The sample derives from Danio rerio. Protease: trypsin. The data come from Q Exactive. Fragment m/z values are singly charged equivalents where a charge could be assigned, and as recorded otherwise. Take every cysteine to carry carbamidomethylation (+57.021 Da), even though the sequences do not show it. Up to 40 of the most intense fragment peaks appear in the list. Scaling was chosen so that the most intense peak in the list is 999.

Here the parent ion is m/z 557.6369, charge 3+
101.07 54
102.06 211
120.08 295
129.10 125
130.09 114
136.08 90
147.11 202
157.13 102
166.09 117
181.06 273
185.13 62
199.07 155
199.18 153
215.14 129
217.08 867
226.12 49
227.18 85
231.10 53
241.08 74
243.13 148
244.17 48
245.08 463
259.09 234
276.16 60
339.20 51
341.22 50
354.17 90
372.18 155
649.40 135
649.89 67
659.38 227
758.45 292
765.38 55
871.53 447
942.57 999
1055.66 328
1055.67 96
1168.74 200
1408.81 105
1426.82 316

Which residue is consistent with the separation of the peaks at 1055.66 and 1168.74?
Gap 113.08: leucine or isoleucine (L/I), residue mass 113.08.

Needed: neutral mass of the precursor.
The m/z less the proton mass (1.00728), all multiplied by 3, is 1669.889 Da.

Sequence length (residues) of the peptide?
14 residues in total.

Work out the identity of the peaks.
102.06 → imm. E
129.10 → y1-H2O
130.09 → y1-NH3
147.11 → y1
157.13 → int IA-CO
185.13 → int IA
199.18 → int LI-CO
215.14 → int EL-CO
217.08 → a2
227.18 → int LI
231.10 → int EE-CO
241.08 → int EE-H2O
243.13 → int EL
245.08 → b2
259.09 → int EE
276.16 → y2
354.17 → int EEL-H2O
372.18 → int EEL
649.40 → y11++
659.38 → y5
758.45 → y6
871.53 → y7
942.57 → y8
1055.66 → y9
1168.74 → y10
1408.81 → y12-H2O
1426.82 → y12

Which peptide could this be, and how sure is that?
1) DEEELIALVNRIEK | 0.99

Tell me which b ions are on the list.
b2.

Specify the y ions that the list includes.
y1, y2, y5, y6, y7, y8, y9, y10, y11 and y12.

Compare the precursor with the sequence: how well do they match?
Using the theoretical m/z of 557.6368, one obtains an error of +0.1 ppm.